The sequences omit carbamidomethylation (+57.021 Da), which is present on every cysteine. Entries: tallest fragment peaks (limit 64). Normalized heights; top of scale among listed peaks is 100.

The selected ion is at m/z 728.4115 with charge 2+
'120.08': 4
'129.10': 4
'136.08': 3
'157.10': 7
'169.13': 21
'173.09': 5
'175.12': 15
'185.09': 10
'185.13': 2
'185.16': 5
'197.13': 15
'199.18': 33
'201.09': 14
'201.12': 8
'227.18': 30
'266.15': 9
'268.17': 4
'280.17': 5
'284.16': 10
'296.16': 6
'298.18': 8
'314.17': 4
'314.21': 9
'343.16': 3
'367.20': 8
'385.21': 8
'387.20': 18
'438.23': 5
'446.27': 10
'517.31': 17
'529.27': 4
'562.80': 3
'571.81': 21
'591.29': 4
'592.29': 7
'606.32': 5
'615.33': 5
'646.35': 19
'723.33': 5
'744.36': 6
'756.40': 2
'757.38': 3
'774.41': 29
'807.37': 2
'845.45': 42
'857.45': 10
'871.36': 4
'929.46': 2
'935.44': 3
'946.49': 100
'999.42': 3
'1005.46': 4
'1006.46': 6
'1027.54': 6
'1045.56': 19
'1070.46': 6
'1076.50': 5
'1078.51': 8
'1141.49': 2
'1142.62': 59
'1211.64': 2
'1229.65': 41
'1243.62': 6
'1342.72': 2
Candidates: {"ILSPVTAQEAGTIR": "almost certain"}
PTMs: none
Elemental formula: C63H110N18O21
Share of listed intensity explained: 77%
Cleavages seen: 11 of 13
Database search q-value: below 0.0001
Residues whose order the peaks leave open: G11-I13
Identified fragments: 157.10: internal SP-CO, 169.13: internal PV-CO, 173.09: internal TA, 175.12: y(1), 185.09: internal SP, 197.13: internal PV, 199.18: a(2), 201.12: internal LS, 227.18: b(2), 266.15: internal SPV-H2O, 280.17: internal LSP-H2O, 284.16: internal SPV, 298.18: internal LSP, 314.21: b(3), 446.27: y(4), 517.31: y(5), 562.80: y(11)-H2O 2+, 571.81: y(11) 2+, 606.32: y(12)-H2O 2+, 615.33: y(12) 2+, 646.35: y(6), 756.40: y(7)-H2O, 757.38: y(7)-NH3, 774.41: y(7), 845.45: y(8), 929.46: y(9)-NH3, 946.49: y(9), 1027.54: y(10)-H2O, 1045.56: y(10), 1142.62: y(11), 1211.64: y(12)-H2O, 1229.65: y(12), 1342.72: y(13)
Looks chimeric with: EAIAAQM(ox)MGFPDR (2+), giving 201.09: b(2), 314.17: b(3), 385.21: b(4), 387.20: y(3), 591.29: y(5)

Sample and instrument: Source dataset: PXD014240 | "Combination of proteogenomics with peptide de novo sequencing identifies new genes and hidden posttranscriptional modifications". The sample was prepared from Sordaria macrospora. Sample conditions: strain: R19027 (wild type); genotype: wild type; genome: PRJNA391581; material: mycelium; time: 7 days; medium: BMM liquid medium; method: trypsin digestion, pH 8. Digestion: trypsin.